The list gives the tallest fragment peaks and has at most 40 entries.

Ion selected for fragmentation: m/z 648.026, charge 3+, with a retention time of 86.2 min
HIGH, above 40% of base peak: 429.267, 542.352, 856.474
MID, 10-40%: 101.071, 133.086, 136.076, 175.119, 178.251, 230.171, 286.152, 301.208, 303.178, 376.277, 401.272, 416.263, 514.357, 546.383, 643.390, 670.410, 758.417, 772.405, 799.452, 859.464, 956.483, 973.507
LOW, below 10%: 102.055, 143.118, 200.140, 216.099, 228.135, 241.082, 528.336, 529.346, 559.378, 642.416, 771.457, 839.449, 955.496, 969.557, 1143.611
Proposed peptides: {"[+229.1629]-AQLQEGLNTDNIIGAR": 0.99}
PTMs: a TMT 6/10/11-plex tag on the N-terminus
Chemical formula: C79[13C]4H141N24[15N]O28
Bond coverage: 14 of 15
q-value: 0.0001
Taxon: Desulfitobacterium hafniense
Fragment annotation: 101.071: Q immonium, 102.055: E immonium, 175.119: y1, 200.140: int(LN-CO), 216.099: int(NT), 228.135: int(LN), 230.171: intact tag, 286.152: y3-NH3, 301.208: b1, 303.178: y3, 401.272: a2, 416.263: y4, 429.267: b2, 514.357: a3, 529.346: y5, 542.352: b3, 642.416: a4, 643.390: y6, 670.410: b4, 758.417: y7, 771.457: a5, 799.452: b5, 839.449: b6-NH3, 856.474: b6, 859.464: y8, 955.496: y9-H2O, 956.483: y9-NH3, 969.557: b7, 973.507: y9, 1143.611: y11

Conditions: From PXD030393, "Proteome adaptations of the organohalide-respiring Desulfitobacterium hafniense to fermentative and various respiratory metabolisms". The origin of the sample is Desulfitobacterium hafniense DCB-2. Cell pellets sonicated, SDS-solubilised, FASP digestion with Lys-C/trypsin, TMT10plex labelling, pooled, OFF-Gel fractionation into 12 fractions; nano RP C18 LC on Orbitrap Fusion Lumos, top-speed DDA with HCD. Conditions of this sample: strain: DCB-2; material: cells; extract: OFF-Gel peptide fraction; fraction: 01. The proteins were cleaved with trypsin. MS/MS on Orbitrap Fusion Lumos, fragmentation by HCD.